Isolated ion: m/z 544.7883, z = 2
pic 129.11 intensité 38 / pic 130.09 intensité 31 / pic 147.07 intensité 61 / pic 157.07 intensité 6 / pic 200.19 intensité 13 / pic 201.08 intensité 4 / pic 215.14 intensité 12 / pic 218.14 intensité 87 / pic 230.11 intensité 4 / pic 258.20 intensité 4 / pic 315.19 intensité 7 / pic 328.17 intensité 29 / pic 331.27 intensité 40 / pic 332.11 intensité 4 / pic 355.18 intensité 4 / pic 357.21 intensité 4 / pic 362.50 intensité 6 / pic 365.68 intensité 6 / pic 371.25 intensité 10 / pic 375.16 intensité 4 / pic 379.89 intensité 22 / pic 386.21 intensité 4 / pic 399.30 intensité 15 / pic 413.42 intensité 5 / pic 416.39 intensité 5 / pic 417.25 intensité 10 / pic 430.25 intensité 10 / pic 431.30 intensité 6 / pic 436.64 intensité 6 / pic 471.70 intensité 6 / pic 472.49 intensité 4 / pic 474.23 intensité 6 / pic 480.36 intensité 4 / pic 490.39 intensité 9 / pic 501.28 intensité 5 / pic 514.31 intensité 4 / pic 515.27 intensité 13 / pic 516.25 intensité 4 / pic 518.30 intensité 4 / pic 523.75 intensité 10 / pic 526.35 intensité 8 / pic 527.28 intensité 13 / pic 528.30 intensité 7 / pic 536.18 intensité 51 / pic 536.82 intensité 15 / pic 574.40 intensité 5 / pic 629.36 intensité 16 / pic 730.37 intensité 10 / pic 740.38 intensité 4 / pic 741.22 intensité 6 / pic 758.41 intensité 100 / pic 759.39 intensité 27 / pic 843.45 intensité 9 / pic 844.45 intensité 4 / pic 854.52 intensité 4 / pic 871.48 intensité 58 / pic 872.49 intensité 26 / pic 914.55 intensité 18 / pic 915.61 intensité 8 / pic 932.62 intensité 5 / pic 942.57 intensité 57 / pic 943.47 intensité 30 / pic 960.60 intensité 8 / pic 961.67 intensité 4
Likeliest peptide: RTQENELAK
How sure: confident
Mods: none | Monoisotopic mass: 1087.5622 Da | Matched intensity: 70% | Cleavages seen: 8 of 8 | Source protein: Uncharacterized protein (Ccel_1441, B8I1W9) | Precursor neutral mass: 1087.562 Da | Stretches of unproven order: none
Fragment ions: 129.11 is a1, 147.07 is y1, 200.19 is y2-H2O, 218.14 is y2, 230.11 is a2, 258.20 is b2, 331.27 is y3, 379.89 is b6²⁺, 386.21 is b3, 416.39 is y7²⁺, 515.27 is b4, 516.25 is b4 isotope, 536.18 is precursor-H2O²⁺, 574.40 is y5, 629.36 is b5, 730.37 is a6, 740.38 is b6-H2O, 758.41 is b6, 759.39 is b6 isotope, 843.45 is a7, 854.52 is b7-NH3, 871.48 is b7, 872.49 is b7 isotope, 914.55 is a8 or y8-H2O, 932.62 is y8, 942.57 is b8, 943.47 is b8 isotope

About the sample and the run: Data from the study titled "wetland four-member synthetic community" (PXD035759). The sample: organism: Ruminiclostridium cellulolyticum + Desulfovibrio vulgaris + Methanospirillum hungatei + Methanosaeta concilii; strain: H10 + Hildenborough + JF-1 + GP6; material: cells (quad-culture cell pellet); medium: modified VM medium with 10 g/L cellulose. Enzyme: trypsin. Spectra from LTQ Orbitrap Elite, fragmentation method HCD. MS2 resolution: low (0.5 m/z tolerance).